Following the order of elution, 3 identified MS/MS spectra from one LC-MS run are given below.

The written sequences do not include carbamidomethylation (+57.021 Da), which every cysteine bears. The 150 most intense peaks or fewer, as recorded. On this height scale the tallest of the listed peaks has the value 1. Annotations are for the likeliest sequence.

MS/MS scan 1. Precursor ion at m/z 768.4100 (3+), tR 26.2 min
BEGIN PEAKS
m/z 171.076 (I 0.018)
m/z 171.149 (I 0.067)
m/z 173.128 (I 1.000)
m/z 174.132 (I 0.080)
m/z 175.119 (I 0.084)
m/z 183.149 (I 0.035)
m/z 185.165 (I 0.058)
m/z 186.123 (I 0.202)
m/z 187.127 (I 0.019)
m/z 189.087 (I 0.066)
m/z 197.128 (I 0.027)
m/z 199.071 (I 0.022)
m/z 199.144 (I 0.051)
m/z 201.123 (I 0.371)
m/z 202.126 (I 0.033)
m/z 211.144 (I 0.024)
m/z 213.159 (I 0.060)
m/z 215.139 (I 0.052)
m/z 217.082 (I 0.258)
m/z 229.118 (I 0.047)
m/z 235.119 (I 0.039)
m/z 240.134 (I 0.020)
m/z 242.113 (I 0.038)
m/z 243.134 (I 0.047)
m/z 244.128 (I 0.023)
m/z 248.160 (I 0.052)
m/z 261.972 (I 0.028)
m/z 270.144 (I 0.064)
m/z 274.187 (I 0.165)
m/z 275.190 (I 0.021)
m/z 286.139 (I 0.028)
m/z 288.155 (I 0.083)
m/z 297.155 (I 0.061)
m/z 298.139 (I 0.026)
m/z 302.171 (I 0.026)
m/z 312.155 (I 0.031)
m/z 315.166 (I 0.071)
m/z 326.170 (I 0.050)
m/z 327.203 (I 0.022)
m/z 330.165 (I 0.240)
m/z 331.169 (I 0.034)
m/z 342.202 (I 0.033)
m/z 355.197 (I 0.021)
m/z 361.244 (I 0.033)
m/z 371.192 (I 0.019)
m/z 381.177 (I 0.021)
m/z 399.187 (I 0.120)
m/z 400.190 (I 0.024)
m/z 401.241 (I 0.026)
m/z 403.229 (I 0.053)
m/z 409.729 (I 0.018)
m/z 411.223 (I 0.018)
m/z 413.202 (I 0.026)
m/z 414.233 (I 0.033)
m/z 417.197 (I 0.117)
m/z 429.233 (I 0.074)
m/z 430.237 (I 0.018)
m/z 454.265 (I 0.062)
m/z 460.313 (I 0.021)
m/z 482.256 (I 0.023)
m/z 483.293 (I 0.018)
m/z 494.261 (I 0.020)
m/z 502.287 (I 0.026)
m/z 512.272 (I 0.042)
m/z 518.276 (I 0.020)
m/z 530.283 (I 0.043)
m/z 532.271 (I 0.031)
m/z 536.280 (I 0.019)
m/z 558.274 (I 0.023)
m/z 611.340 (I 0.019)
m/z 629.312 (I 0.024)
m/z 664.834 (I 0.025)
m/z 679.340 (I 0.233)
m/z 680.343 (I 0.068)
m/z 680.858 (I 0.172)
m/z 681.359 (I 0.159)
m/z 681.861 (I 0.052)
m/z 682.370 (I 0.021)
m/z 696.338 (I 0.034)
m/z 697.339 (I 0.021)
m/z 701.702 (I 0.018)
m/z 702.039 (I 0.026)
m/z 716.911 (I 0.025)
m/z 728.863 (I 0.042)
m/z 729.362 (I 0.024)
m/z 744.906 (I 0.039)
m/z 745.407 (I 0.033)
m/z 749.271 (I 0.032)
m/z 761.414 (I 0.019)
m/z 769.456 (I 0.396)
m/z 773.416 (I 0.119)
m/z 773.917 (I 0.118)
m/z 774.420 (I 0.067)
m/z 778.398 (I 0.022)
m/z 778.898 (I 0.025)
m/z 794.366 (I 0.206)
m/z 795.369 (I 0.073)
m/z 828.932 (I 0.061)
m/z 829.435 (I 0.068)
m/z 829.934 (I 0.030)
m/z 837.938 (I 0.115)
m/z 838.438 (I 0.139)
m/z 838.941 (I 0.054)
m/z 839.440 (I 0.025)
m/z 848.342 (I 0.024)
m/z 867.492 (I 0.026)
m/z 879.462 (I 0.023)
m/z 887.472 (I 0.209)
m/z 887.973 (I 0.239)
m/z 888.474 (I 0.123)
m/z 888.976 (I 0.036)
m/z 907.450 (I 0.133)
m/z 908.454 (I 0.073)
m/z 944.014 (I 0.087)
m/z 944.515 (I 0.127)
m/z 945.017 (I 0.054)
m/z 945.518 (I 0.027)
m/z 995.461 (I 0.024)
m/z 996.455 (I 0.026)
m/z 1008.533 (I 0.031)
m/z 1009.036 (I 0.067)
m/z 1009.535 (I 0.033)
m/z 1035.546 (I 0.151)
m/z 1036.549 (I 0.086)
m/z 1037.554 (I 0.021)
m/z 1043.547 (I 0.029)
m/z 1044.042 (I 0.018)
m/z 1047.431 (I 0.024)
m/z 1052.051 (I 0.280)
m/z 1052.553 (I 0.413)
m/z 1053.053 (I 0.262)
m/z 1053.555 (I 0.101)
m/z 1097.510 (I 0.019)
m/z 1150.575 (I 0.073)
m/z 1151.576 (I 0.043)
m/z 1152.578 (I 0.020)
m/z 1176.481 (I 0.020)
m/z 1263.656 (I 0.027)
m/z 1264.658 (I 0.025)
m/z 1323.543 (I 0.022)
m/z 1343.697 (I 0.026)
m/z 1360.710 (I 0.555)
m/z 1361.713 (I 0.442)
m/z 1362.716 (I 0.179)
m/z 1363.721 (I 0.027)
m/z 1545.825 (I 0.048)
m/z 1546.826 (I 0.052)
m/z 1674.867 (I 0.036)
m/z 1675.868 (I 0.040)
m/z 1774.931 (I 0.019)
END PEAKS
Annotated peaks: a2 at 173.13, y11 at 1360.71, y11 M+1 at 1361.71, y18^2+ M+1 at 1052.55, b2 at 201.12, y18^2+ at 1052.05, y18^2+ M+2 at 1053.05, int(SE) at 217.08, int(SEI) at 330.17, y15^2+ M+1 at 887.97, y5 at 679.34, y15^2+ at 887.47, y6 at 794.37, int(GK) at 186.12, y11 M+2 at 1362.72, y11^2+ at 680.86, y2 at 274.19, y11^2+ M+1 at 681.36, y8 at 1035.55, y14^2+ M+1 at 838.44, y7 at 907.45, y16^2+ M+1 at 944.52, y15^2+ M+2 at 888.47, b4-H2O at 399.19, y13^2+ at 773.42, y13^2+ M+1 at 773.92, b4 at 417.20, y14^2+ at 837.94, y18^2+ M+3 at 1053.56, y16^2+ at 944.01, y8 M+1 at 1036.55, y1 at 175.12, b3 at 288.16, a2 M+1 at 174.13, int(VSEI) at 429.23, y9 at 1150.58, y6 M+1 at 795.37, y7 M+1 at 908.45, int(EGK) at 315.17, y5 M+1 at 680.34, y14-H2O^2+ M+1 at 829.44, y13^2+ M+2 at 774.42, y17^2+ M+1 at 1009.04, int(SE-CO) at 189.09, b3-H2O at 270.14, int(KPLD) at 454.27, int(EGK-H2O) at 297.16, y14-H2O^2+ at 828.93, int(IV) at 213.16, int(IV-CO) at 185.17, y14^2+ M+2 at 838.94, y16^2+ M+2 at 945.02, y3 at 403.23, int(EI-CO) at 215.14, y11^2+ M+2 at 681.86, y13 M+1 at 1546.83, int(PLD) at 326.17, y13 at 1545.83, int(EI) at 243.13, int(VE) at 229.12, y9 M+1 at 1151.58, b5 at 530.28, b5-H2O at 512.27, y14 M+1 at 1675.87, y12^2+ at 744.91, y14 at 1674.87, y15^2+ M+3 at 888.98, int(PL-CO) at 183.15, int(SEI) M+1 at 331.17, y12^2+ M+1 at 745.41, b2 M+1 at 202.13, int(VEGK) at 414.23, int(EIV) at 342.20, y17^2+ M+2 at 1009.54, y17^2+ at 1008.53, y4 at 532.27, int(SEI-H2O) at 312.16, y14-H2O^2+ M+2 at 829.93, y18-NH3^2+ at 1043.55, int(VEG) at 286.14, y16^2+ M+3 at 945.52, y10 at 1263.66, y11 M+3 at 1363.72, a5 at 502.29, y18^3+ M+1 at 702.04, y10 M+1 at 1264.66, y14^2+ M+3 at 839.44, int(PL) at 211.14, b4-H2O M+1 at 400.19, int(DK) at 244.13, int(SE-H2O) at 199.07, y2 M+1 at 275.19, y8 M+2 at 1037.55, y8^2+ at 518.28, y9 M+2 at 1152.58, int(GK) M+1 at 187.13, b6-H2O at 611.34, int(VSEI) M+1 at 430.24, y18-NH3^2+ M+1 at 1044.04, y18^3+ at 701.70
Likeliest peptide: TVSEIVEGKPLDKIDFEEVR, 0.99

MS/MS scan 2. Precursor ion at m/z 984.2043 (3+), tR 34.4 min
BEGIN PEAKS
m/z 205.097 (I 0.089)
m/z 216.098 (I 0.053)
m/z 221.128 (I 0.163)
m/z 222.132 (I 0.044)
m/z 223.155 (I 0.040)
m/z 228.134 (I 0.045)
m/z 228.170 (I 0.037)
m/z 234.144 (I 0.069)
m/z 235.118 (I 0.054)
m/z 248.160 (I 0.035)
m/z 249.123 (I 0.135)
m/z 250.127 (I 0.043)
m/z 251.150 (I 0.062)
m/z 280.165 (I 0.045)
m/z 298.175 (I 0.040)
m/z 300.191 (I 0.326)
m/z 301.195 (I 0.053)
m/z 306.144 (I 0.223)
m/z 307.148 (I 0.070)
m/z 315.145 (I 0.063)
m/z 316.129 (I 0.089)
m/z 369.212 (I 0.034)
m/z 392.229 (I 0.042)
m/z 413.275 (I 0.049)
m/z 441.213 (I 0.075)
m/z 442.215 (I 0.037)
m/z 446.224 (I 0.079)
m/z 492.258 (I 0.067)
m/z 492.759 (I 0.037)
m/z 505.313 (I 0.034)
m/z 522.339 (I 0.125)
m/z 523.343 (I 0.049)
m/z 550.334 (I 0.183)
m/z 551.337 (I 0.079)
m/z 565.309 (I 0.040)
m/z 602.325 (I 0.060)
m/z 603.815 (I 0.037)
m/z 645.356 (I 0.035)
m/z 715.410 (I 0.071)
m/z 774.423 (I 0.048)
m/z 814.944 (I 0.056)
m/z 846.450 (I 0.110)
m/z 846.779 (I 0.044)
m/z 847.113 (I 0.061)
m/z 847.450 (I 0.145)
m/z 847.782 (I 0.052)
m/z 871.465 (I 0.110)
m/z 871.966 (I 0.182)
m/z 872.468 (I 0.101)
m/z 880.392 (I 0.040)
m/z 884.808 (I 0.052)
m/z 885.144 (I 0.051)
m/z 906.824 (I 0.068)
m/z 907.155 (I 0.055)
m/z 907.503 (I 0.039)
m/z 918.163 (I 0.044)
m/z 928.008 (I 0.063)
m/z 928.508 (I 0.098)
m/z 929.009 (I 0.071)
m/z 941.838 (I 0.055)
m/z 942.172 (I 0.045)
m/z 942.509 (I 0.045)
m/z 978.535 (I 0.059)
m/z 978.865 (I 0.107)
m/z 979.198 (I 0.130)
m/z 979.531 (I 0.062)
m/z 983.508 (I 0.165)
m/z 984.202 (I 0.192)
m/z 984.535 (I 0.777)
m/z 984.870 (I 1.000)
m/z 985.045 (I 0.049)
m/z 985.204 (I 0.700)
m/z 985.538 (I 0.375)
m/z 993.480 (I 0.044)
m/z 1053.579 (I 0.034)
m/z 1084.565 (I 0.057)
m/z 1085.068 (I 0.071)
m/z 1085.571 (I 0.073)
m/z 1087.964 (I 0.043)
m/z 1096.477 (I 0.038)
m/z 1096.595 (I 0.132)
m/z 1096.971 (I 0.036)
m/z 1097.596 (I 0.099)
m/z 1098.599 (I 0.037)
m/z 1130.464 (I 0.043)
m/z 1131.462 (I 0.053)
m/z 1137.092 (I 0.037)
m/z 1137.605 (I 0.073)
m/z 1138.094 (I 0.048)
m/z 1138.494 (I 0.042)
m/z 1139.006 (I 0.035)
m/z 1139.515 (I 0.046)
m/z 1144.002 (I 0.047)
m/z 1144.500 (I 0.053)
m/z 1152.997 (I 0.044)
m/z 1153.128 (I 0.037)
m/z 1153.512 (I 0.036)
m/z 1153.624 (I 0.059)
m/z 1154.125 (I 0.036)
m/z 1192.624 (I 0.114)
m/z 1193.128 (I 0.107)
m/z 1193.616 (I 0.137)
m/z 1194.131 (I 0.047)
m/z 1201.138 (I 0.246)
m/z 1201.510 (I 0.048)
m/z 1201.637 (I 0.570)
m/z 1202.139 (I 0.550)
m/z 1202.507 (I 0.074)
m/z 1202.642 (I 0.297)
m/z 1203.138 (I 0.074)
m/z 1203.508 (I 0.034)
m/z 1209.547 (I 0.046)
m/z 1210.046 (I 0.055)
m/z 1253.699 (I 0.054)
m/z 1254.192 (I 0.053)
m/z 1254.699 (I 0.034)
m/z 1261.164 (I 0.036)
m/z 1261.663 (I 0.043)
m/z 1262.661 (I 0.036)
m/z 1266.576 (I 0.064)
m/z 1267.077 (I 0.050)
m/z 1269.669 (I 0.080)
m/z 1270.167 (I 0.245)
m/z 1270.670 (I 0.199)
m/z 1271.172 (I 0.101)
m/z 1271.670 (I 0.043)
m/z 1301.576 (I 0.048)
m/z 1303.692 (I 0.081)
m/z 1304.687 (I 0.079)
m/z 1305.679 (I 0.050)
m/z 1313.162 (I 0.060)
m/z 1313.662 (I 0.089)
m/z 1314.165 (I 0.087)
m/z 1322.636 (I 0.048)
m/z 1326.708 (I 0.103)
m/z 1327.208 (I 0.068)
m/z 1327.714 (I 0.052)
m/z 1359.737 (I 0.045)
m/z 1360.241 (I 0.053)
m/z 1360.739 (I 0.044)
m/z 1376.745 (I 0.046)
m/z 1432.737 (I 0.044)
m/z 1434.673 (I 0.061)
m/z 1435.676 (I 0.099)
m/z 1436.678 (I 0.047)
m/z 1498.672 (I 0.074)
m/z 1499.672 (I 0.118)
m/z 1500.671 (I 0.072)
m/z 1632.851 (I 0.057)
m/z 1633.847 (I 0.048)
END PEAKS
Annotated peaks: y21^2+ M+1 at 1201.64, y21^2+ M+2 at 1202.14, b3 at 300.19, y21^2+ M+3 at 1202.64, y21^2+ at 1201.14, p^3+ at 984.20, b5 at 550.33, b16^2+ M+1 at 871.97, y9 at 1096.60, p-NH3^3+ M+2 at 979.20, a5 at 522.34, y21-NH3^2+ at 1192.62, y7 at 846.45, b16^2+ at 871.47, p-NH3^3+ M+1 at 978.87, y21-NH3^2+ M+1 at 1193.13, b16^2+ M+2 at 872.47, y9 M+1 at 1097.60, b17^2+ M+1 at 928.51, y22^2+ at 1269.67, y4 at 446.22, b5 M+1 at 551.34, b17^2+ M+2 at 929.01, y6 at 715.41, y2 at 234.14, y8^2+ at 492.26, b17^2+ at 928.01, p-NH3^3+ M+3 at 979.53, y5 at 602.33, p-NH3^3+ at 978.54, b3 M+1 at 301.20, b4 at 413.28, a5 M+1 at 523.34, y22-NH3^2+ M+1 at 1261.66, y9 M+2 at 1098.60, y8^2+ M+1 at 492.76, y22-NH3^2+ at 1261.16
Likeliest peptide: SLVIHPPRPELSTAENILHMLRPDSK, 0.90

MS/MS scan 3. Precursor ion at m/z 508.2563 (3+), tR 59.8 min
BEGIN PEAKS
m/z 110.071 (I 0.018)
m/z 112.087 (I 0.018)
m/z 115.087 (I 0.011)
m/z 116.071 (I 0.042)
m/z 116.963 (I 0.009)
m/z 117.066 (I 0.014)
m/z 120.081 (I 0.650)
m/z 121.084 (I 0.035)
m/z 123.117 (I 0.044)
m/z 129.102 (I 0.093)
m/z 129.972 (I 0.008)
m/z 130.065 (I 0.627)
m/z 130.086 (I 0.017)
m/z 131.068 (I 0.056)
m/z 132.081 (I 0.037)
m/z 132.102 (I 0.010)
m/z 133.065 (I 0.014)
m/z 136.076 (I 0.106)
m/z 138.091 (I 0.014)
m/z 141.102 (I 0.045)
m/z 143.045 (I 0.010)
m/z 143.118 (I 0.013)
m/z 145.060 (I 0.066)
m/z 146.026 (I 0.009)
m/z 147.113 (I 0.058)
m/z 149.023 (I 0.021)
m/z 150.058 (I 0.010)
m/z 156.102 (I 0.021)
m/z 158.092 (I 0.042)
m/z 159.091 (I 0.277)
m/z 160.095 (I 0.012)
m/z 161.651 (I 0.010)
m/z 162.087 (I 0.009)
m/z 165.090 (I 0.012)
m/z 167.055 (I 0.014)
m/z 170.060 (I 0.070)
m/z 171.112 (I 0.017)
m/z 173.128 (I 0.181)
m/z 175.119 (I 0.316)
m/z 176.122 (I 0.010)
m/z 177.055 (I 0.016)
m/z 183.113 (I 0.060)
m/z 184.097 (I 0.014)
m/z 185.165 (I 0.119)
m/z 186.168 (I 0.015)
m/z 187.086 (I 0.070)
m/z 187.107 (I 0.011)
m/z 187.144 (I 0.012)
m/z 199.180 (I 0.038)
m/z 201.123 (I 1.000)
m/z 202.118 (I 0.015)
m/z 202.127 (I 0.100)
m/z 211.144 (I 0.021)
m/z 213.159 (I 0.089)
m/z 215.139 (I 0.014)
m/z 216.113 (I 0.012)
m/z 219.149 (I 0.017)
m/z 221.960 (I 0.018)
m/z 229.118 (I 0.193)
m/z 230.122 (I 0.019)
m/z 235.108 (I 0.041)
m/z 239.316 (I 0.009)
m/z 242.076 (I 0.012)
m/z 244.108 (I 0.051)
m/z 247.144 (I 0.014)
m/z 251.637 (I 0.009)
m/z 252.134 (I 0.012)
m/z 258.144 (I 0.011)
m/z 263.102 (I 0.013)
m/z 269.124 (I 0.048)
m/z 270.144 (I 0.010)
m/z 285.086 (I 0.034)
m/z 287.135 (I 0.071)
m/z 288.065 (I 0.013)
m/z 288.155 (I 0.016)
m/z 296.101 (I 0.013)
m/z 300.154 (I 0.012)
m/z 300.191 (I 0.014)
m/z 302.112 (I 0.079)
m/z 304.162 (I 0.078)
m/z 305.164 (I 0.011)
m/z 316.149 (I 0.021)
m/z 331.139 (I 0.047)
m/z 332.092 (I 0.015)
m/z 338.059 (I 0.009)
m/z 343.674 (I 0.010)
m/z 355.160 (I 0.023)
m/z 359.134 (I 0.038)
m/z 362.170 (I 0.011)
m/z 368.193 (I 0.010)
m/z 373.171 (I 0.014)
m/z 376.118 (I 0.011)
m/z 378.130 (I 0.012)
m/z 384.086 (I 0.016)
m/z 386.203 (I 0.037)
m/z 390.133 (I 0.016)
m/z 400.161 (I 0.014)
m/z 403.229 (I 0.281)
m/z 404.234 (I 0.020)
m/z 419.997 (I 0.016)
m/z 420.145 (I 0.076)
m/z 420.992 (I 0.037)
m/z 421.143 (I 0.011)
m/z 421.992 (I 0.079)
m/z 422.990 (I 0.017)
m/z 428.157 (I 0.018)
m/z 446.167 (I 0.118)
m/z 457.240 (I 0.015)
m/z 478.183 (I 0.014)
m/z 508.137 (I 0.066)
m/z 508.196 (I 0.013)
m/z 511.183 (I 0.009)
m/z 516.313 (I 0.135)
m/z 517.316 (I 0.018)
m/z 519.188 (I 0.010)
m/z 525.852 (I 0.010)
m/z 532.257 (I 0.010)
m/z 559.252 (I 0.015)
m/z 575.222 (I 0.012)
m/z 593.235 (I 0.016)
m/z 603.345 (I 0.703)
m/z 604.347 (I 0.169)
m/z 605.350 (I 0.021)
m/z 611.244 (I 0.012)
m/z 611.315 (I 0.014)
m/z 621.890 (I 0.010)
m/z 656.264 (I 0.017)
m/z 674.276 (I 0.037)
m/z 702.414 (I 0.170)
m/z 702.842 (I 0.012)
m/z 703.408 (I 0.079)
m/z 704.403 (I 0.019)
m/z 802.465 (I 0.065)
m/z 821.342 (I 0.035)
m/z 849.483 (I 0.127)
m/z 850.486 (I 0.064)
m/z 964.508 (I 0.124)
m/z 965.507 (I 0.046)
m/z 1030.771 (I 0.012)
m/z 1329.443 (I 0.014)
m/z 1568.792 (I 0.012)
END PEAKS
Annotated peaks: a2 at 201.12, y5 at 603.35, immonium F at 120.08, y1 at 175.12, y3 at 403.23, immonium W at 159.09, b2 at 229.12, y6 at 702.41, y5 M+1 at 604.35, y4 at 516.31, y7 at 849.48, y8 at 964.51, int(LV-CO) at 185.17, int(SGWD) at 446.17, a2 M+1 at 202.13, int(LV) at 213.16, int(WD) at 302.11, y2 at 304.16, y2-NH3 at 287.14, int(SG) at 145.06, y7 M+1 at 850.49, int(GW) at 244.11, int(SGW) at 331.14, y8 M+1 at 965.51, y1-NH3 at 158.09, int(DF-CO) at 235.11, int(GWD) at 359.13, y3-NH3 at 386.20, b6 at 674.28, immonium F M+1 at 121.08, b7 at 821.34, b4-H2O at 355.16, b3 at 316.15, y5 M+2 at 605.35, y3 M+1 at 404.23, b2 M+1 at 230.12, y4 M+1 at 517.32, immonium R-NH3 at 112.09, b6-H2O at 656.26, int(FV-CO) at 219.15, a3 at 288.16, y3^2+ at 202.12, b5 at 559.25, int(LV-CO) M+1 at 186.17, b4 at 373.17, int(SG-CO) at 117.07, int(FV) at 247.14, int(VSL) at 300.19, int(DF) at 263.10, immonium W M+1 at 160.10, int(GW-CO) at 216.11, y2 M+1 at 305.16, int(VS) at 187.11, int(LSG) at 258.14, int(DFV) at 362.17, y1 M+1 at 176.12
Likeliest peptide: DLSGWDFVSLVER, 0.99

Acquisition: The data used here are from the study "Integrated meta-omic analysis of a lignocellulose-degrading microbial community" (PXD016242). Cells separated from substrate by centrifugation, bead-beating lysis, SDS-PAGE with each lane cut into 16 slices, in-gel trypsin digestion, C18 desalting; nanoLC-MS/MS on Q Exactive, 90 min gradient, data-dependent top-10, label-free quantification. Sample conditions: organism: SEM1b microbial consortium (Ruminiclostridium thermocellum, Coprothermobacter proteolyticus, Methanothermobacter thermautotrophicus and others); material: cells from culture; medium: spruce cellulose medium; time: 13 h. Cleaved with trypsin. MS2 spectra: HCD, acquired on Q Exactive.